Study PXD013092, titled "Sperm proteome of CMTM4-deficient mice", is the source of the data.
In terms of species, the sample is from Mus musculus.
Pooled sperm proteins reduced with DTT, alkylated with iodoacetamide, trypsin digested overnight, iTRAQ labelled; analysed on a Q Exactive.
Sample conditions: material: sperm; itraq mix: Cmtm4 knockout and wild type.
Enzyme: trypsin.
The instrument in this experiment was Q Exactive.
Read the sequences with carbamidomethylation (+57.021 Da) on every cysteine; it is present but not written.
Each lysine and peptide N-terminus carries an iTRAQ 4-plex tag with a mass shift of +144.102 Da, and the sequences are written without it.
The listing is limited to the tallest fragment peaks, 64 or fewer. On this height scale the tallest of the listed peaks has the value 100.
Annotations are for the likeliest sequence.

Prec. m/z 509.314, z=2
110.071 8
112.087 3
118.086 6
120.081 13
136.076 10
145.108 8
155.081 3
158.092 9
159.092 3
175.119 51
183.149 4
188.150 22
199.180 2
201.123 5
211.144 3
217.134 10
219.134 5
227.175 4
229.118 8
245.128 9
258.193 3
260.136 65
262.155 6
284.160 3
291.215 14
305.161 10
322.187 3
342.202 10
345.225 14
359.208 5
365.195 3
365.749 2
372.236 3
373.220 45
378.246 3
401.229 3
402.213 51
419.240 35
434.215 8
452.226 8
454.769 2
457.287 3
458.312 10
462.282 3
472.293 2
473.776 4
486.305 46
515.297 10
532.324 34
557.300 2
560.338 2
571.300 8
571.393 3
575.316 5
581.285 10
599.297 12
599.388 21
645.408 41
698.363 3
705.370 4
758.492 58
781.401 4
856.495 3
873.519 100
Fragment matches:
y1 175.119
y2 322.187
y3 419.240
y4 532.324
y5 645.408
y6 758.492
b1 260.136
b2 373.220
b3 486.305
b4 599.388
y1-NH3 158.092
y2-NH3 305.161
y3-H2O 401.229
y3-NH3 402.213
y4-NH3 515.297
a2 345.225
a3 458.312
a4 571.393
internal-LP-CO 183.149
internal-II-CO 199.180
internal-LP 211.144
internal-PF-CO 217.134
internal-II 227.175
internal-PF 245.128
Imm-R-NH3 112.087
Imm-F 120.081
cleaved tag 145.108
Candidate: DIILPFR (99%)
Mods: only the fixed ones; Molecular formula: C46[13C]3H80N11[15N]O11; Calculated mass: 1016.6141 Da; Matched intensity: 65%; Bonds covered: 6 of 6; From protein: AP-2 complex subunit mu (Ap2m1, P84091); Measured neutral mass: 1016.613 Da; Order not fixed by the main ion series: none